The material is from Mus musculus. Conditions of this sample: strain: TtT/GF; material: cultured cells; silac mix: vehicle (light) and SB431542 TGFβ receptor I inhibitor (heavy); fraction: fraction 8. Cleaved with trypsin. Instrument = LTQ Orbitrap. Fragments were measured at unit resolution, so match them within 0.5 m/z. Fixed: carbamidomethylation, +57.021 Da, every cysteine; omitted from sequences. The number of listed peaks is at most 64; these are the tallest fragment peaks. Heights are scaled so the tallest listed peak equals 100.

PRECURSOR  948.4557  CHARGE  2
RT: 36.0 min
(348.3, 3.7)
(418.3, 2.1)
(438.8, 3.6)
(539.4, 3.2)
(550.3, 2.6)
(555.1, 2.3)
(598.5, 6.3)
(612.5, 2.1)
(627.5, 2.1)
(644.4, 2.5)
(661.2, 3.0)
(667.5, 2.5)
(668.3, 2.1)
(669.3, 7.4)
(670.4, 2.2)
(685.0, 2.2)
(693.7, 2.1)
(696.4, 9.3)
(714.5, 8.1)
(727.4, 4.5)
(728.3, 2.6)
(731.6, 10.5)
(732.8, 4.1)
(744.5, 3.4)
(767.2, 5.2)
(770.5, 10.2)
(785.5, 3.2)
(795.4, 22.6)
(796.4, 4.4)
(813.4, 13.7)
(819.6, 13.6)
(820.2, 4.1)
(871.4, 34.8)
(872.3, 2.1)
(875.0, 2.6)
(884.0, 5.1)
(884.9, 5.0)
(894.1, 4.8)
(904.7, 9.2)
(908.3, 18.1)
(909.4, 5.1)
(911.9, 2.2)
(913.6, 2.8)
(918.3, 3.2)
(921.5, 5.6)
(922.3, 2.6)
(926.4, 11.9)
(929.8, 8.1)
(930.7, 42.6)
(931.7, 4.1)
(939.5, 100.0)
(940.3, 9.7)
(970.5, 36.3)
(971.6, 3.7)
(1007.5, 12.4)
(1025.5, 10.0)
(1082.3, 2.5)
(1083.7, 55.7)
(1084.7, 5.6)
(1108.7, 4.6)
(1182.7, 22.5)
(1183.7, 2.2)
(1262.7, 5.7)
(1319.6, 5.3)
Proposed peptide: EEGCTHVIVTTACGSLR(+6.02)
Estimated confidence: 99%
Mods: a heavy SILAC label on R17
Molecular formula: C70[13C]6H128N24O28S2
Precursor mass error: -0.2 ppm
Share of listed intensity explained: 71%
Bonds covered: 10 of 16
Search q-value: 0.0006
Protein: S-methyl-5'-thioadenosine phosphorylase (Mtap, Q9CQ65)
Observed mass: 1894.897 Da
Fragment matches: 598.5 is y5 | 669.3 is y6 | 770.5 is y7 | 871.4 is y8 | 970.5 is y9 | 1083.7 is y10 | 1182.7 is y11 | 1319.6 is y12 | 819.6 is y15++ | 884.0 is y16++ | 714.5 is b6 | 813.4 is b7 | 926.4 is b8 | 1025.5 is b9 | 696.4 is b6-H2O | 795.4 is b7-H2O | 908.3 is b8-H2O | 1007.5 is b9-H2O | 1108.7 is b10-H2O | 785.5 is a7 | 939.5 is parent-H2O++ | 670.4 is y6 isotope | 796.4 is b7-H2O isotope | 872.3 is y8 isotope | 909.4 is b8-H2O isotope | 971.6 is y9 isotope | 1084.7 is y10 isotope | 1183.7 is y11 isotope